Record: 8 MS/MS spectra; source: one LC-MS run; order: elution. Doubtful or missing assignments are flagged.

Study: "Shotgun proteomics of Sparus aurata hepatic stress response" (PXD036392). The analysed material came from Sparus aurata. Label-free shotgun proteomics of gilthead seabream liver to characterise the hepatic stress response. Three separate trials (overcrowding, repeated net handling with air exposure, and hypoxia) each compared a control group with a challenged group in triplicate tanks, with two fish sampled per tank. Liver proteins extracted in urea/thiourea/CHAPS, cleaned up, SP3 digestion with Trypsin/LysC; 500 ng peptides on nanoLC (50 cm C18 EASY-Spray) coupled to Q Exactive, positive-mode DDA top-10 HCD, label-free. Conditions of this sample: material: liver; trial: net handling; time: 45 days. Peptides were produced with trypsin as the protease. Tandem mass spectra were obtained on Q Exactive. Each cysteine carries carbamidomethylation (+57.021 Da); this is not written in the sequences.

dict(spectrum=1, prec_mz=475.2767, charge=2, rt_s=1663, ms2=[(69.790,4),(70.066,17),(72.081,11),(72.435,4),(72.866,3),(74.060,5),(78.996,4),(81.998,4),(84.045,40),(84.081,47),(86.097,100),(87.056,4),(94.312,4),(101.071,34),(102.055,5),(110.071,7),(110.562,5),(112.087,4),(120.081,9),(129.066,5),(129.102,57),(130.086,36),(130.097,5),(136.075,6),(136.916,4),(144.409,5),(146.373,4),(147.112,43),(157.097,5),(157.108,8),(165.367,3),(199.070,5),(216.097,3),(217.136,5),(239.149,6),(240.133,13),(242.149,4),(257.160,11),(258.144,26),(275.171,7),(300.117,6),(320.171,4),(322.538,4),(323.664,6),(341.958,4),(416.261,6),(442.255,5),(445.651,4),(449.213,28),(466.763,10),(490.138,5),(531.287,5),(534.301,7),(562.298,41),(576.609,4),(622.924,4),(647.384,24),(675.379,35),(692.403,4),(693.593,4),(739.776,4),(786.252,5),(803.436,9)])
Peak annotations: y1 = 147.112; y2 = 275.171; b2 = 320.171; b3 = 449.213; b4 = 562.298; b5 = 675.379; b6 = 803.436; y1-H2O = 129.102; y1-NH3 = 130.086; y2-H2O = 257.160; y2-NH3 = 258.144; a4 = 534.301; a5 = 647.384; p-NH3++ = 466.763; internal LQ = 242.149; immonium E-H2O = 84.045; immonium K-NH3 = 84.081; immonium L/I = 86.097; immonium Q = 101.071; immonium E = 102.055; immonium R-NH3 = 112.087; immonium Y = 136.075
Interpretation: RYELLQK (0.70)

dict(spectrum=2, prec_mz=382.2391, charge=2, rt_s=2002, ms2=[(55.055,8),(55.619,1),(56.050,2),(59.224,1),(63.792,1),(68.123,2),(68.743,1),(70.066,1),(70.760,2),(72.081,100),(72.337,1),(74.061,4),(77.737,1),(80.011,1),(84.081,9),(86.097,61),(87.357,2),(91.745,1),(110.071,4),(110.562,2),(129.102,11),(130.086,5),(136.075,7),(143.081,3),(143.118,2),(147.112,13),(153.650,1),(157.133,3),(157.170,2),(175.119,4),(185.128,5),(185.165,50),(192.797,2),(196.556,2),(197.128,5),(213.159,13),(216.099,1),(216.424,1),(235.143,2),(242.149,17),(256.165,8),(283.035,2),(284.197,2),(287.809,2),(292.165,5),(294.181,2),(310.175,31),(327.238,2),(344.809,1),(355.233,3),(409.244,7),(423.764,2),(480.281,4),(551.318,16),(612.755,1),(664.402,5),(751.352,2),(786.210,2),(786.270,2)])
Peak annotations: y1 = 147.112; y2 = 310.175; y3 = 409.244; y4 = 480.281; y5 = 551.318; y6 = 664.402; b2 = 213.159; b3 = 284.197; b4 = 355.233; y1-H2O = 129.102; y1-NH3 = 130.086; y2-H2O = 292.165; a2 = 185.165; a4 = 327.238; internal AA = 143.081; internal LA-CO = 157.133; internal LA = 185.128; internal AAV = 242.149; internal LAA = 256.165; immonium V = 72.081; immonium K-NH3 = 84.081; immonium L/I = 86.097; immonium Y = 136.075
Interpretation: VLAAVYK (0.90)
Mass error: -0.4 ppm

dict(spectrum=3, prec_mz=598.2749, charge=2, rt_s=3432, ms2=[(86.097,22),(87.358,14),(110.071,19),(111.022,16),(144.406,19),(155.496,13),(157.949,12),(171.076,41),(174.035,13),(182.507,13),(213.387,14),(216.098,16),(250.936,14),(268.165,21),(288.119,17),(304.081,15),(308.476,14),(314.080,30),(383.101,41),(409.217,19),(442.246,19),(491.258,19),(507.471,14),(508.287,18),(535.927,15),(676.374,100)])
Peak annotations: no ion series assigned
Interpretation: no reliable match

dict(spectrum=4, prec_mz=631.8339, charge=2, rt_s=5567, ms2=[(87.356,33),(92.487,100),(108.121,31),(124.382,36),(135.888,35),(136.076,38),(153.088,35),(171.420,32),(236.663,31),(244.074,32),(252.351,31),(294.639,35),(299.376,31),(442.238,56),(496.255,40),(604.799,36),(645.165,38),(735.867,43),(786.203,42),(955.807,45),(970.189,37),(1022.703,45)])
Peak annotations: b4 = 442.238
Interpretation: RAVDVFDRER (0.50)

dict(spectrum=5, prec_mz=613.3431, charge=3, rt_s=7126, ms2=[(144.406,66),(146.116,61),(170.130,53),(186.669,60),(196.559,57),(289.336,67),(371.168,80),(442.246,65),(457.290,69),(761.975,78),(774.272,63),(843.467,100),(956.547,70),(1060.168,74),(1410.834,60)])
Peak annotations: y7 = 843.467; y8 = 956.547
Interpretation: DLLQDPSLLEGRVNLR (0.25)

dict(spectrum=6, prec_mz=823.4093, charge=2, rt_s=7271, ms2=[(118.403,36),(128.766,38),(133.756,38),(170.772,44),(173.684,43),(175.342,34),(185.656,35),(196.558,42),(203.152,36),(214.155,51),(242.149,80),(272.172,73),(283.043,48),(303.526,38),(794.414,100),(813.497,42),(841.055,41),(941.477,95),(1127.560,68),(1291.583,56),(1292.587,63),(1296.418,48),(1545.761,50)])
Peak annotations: y11 = 1291.583; b2 = 242.149; a2 = 214.155; y11 iso1 = 1292.587
Interpretation: LQLDESTRQLDDGR (0.45)

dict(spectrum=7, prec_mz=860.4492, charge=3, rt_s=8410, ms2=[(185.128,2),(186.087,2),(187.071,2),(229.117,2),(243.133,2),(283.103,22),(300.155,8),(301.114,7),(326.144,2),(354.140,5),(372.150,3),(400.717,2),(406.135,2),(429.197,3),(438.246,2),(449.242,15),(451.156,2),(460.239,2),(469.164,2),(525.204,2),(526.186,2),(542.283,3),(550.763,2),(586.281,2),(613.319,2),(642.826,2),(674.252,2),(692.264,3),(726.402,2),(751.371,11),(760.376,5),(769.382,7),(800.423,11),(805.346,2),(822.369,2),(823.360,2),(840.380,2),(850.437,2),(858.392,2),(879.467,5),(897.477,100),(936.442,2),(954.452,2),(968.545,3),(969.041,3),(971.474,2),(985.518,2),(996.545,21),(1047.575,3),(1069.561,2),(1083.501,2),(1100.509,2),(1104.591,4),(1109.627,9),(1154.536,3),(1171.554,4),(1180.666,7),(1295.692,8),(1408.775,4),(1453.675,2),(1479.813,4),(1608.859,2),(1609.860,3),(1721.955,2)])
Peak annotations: no ion series assigned
Interpretation: unassigned

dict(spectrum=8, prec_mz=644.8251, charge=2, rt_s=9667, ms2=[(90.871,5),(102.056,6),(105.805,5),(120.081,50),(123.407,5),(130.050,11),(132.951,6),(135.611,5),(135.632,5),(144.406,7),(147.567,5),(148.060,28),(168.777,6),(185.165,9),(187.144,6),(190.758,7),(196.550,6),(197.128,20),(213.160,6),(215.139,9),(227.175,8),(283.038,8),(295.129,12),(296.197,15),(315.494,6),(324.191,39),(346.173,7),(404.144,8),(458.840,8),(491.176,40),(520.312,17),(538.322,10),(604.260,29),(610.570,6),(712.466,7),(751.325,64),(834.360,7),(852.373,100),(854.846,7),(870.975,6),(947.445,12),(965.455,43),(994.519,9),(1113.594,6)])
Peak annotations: no ion series assigned
Interpretation: none found